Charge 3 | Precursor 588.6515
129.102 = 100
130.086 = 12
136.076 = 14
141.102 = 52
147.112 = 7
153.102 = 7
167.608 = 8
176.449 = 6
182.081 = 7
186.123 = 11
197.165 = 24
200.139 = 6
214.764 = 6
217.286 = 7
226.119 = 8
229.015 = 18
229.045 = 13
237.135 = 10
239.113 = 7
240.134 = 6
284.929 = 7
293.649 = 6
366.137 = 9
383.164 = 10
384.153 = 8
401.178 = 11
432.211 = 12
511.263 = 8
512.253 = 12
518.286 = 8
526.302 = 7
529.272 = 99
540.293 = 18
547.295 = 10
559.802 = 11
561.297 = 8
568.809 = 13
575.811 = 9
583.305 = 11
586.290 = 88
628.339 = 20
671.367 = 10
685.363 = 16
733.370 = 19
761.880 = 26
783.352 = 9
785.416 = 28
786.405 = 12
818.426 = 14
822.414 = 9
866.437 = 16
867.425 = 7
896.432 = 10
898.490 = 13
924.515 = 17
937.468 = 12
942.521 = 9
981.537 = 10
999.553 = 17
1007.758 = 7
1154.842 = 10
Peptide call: KIGSLD[Carbamidomethyl]NITHVPGGGNK
P(correct): 0.70
Precursor neutral mass: 1762.933 Da
Assigned peaks: y1-H2O at 129.102 | y6 at 529.272 | b3-H2O 2+ at 141.102 | b7 at 785.416 | y15 2+ at 761.880 | y7 at 628.339 | y14 2+ at 733.370 | b9 at 999.553 | y9 at 866.437 | y16 2+ at 818.426 | b8 at 898.490 | b10 2+ at 568.809 | y6-NH3 at 512.253 | y1-NH3 at 130.086 | b10-H2O 2+ at 559.802 | internal-PGGGN at 383.164 | b6 at 671.367 | y11 2+ at 547.295 | b9-H2O at 981.537 | y1 at 147.112

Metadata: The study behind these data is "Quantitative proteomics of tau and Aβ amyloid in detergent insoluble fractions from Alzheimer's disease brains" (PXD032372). The biological source of the sample is Homo sapiens. Cleaved with Lys-N. Mass spectrometer: Orbitrap Eclipse. Fragmentation method: HCD.